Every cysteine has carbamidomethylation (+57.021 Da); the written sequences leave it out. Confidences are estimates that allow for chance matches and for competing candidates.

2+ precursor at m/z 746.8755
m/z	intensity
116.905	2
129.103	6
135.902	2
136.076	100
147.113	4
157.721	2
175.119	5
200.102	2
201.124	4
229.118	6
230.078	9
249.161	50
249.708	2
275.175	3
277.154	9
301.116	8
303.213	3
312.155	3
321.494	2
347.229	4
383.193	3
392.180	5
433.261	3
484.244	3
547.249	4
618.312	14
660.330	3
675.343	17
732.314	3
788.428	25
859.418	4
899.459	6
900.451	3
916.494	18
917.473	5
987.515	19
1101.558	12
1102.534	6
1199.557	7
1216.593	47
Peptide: YLDNAQLNEERK (confident)
Formula: C63H101N19O23
Error: +3.1 ppm
Bond coverage: 8 of 11
Order taken from the database: Y1-L2, N8-E10
Peaks accounted for:
136.08 → imm. Y
249.16 → a2+
1216.59 → y10+
788.43 → y6+
987.52 → y8+
916.49 → y7+
675.34 → y5+
1101.56 → y9+
230.08 → internal DN
277.15 → b2+
301.12 → internal DNA
1199.56 → y10-NH3+
229.12 → internal LD
129.10 → y1-H2O+
899.46 → y7-NH3+
392.18 → b3+
201.12 → internal LD-CO
147.11 → y1+
303.21 → y2+
200.10 → internal AQ

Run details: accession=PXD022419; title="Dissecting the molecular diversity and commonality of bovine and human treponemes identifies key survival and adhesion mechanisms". Conditions of this sample: material: cell pellet. Proteolysis was carried out with trypsin. Mass spectrometer: Q Exactive.